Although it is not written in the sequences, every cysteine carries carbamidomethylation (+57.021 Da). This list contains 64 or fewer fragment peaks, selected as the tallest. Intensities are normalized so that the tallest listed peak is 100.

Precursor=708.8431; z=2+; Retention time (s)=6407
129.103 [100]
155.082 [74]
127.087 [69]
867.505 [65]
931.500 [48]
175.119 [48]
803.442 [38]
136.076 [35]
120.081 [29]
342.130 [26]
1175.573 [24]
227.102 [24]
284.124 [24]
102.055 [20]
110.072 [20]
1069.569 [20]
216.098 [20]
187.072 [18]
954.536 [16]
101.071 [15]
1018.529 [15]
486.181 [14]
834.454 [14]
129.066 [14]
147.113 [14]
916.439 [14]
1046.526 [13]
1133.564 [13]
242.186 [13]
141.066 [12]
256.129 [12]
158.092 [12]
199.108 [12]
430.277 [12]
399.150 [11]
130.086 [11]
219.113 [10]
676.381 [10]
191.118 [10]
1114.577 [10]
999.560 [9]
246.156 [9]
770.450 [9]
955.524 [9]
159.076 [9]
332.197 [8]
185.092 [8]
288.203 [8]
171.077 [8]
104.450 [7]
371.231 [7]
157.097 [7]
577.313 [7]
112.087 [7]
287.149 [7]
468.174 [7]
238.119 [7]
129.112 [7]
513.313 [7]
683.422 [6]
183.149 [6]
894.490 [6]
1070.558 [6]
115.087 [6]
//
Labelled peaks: 102.055 immonium E | 112.087 immonium R-NH3 | 127.087 a2 | 129.112 immonium R | 155.082 b2 | 158.092 y1-NH3 | 175.119 y1 | 246.156 y2 | 256.129 a3 | 284.124 b3 | 342.130 internal PED | 399.150 b4 | 430.277 y4 | 468.174 b5-H2O | 486.181 b5 | 513.313 y5-CH4SO | 577.313 y5 | 676.381 y6 | 683.422 y7-CH4SO | 770.450 y8-CH4SO | 834.454 y8 | 867.505 y9-CH4SO | 931.500 y9 | 954.536 y10-CH4SO | 1018.529 y10 | 1069.569 y11-CH4SO | 1133.564 y11
Proposed sequence: GPEDSPSAVM(ox)AIAR
Confidence: 99%
Could also be: none in contention
Modified residues: oxidation on M10 | Chemical formula: C58H97N17O22S | Calculated monoisotopic mass: 1415.6715 Da | Precursor error: +0.1 ppm | Matched intensity: 50% | Bonds covered: 10 of 13 | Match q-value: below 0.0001 | Protein match: Aldehyde dehydrogenase (NAD) family protein (L490_4892, A0ABR4RFT1) | Location: 175-188 | Organism: Bordetella bronchiseptica | Neutral mass: 1415.672 Da
Further peaks fit a co-eluting peptide: LKENEPFEAALR, 2+, precursor 708.88. Ions: 242.186 b2 | 288.203 y2 | 371.231 b3 | 803.442 y7 | 1046.526 y9 | 1175.573 y10

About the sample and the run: Sample from Bordetella bronchiseptica. Proteolysis was carried out with trypsin. Data acquired on Q Exactive.